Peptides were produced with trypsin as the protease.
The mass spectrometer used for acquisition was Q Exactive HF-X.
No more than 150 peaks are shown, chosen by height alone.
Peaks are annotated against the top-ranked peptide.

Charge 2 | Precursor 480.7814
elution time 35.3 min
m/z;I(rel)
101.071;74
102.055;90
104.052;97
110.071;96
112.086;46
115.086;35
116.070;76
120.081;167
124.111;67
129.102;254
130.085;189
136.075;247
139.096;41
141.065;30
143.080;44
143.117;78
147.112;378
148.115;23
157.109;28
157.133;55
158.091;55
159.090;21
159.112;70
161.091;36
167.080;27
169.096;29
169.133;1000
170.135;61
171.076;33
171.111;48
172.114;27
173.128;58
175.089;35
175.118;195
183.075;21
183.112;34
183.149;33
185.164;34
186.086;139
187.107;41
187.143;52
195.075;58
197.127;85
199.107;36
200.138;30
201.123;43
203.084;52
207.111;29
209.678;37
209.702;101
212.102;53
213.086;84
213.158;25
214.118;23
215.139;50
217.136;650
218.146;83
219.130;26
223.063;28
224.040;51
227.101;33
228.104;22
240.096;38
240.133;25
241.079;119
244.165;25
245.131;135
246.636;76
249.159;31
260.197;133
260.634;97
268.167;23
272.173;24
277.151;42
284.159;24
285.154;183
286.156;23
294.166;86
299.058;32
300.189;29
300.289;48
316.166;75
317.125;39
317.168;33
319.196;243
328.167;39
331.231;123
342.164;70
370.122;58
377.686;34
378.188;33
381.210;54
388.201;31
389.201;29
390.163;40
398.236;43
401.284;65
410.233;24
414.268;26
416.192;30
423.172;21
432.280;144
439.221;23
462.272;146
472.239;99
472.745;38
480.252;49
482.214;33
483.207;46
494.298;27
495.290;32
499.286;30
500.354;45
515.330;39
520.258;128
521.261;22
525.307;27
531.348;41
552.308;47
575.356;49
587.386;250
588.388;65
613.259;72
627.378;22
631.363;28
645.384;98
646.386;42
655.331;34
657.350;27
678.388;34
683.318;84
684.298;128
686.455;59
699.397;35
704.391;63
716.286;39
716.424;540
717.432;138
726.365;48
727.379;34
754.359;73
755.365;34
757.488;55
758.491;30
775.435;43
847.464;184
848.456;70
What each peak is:
y1 +K: 147.112
y2 +A: 218.146
y3 +T: 319.196
y4 +L: 432.280
y5 +V: 531.348
y6 +N: 645.384
y7 +A: 716.424
y8 +M: 847.464
b2 +LM: 245.131
b3 +A: 316.166
y1-H2O: 129.102
y1-NH3: 130.085
y2-H2O: 200.138
y2-NH3: 201.123
y4-H2O: 414.268
y6-H2O: 627.378
y7-NH3: 699.397
a2: 217.136
int ANV: 285.154
int MAN: 317.125
int ANVL: 398.236
int MANV: 416.192
immonium M: 104.052
y1 iso1: 148.115
int ANV iso1: 286.156
b3 iso1: 317.168
y6 iso1: 646.386
y7 iso1: 717.432
Top hit: LMANVLTAK
Estimated confidence: 99%
Other possibilities: -
PTMs: none
Bond coverage: 8 of 8
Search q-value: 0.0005
Residues the ladder does not order: none
Probably co-isolated: RHPEYAVSVLLR [z=3] - y1 175.118, b2 294.166, y3 401.284, y4 500.354, b4 520.258, y5 587.386, b5 683.318, y6 686.455, b6 754.359, y7 757.488